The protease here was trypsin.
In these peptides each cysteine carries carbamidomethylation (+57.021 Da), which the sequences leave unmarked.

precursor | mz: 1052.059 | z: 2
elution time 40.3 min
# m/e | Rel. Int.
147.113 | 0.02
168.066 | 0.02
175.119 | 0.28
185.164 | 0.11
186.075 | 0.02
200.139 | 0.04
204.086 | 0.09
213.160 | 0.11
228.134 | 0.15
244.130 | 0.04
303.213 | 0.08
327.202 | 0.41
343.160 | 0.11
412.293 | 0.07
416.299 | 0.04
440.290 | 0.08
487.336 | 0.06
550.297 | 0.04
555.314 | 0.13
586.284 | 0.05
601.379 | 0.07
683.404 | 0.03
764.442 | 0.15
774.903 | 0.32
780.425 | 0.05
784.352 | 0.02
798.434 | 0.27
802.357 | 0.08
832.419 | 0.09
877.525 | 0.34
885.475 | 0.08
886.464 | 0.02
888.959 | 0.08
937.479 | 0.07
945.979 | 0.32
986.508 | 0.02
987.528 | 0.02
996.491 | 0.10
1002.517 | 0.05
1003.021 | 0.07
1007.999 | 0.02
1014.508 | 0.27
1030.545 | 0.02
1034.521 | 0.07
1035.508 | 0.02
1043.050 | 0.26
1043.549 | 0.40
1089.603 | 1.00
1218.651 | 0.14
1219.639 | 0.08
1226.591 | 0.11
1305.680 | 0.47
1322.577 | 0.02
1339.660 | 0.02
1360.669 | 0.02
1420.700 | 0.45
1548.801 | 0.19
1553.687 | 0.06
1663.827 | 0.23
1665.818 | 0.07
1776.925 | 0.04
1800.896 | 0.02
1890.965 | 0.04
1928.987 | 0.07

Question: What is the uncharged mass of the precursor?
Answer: 2102.103 Da = 2 × (m/z − 1.00728).

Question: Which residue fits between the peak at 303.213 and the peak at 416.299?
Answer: Here the gap is 113.086, a match for leucine or isoleucine (L/I) with its residue mass of 113.084.

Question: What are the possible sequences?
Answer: VINLDKDSEPDIYNAIKR (confidence 99%)

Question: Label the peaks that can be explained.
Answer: y1 at 175.119, y2 at 303.213, y3 at 416.299, y4 at 487.336, y5 at 601.379, y6 at 764.442, y7 at 877.525, y9 at 1089.603, y10 at 1218.651, y11 at 1305.680, y12 at 1420.700, y13 at 1548.801, y13 2+ at 774.903, y14 at 1663.827, y14 2+ at 832.419, y15 at 1776.925, y15 2+ at 888.959, y16 at 1890.965, y16 2+ at 945.979, y17 2+ at 1002.517, b2 at 213.160, b3 at 327.202, b4 at 440.290, b5 at 555.314, b6 at 683.404, b7 at 798.434, b8 at 885.475, b9 at 1014.508, b11 at 1226.591, b12 at 1339.660, b16 at 1800.896, b17 at 1928.987, y16-NH3 2+ at 937.479, b7-H2O at 780.425, b9-H2O at 996.491, a2 at 185.164, a4 at 412.293, a9 at 986.508, precursor-H2O 2+ at 1043.050, precursor-NH3 2+ at 1043.549, internal IN-CO at 200.139, internal IN at 228.134, internal DK at 244.130, internal NLD at 343.160, y17 2+ M+1 at 1003.021

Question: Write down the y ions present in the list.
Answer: y1, y2, y3, y4, y5, y6, y7, y9, y10, y11, y12, y13, y14, y15, y16 and y17.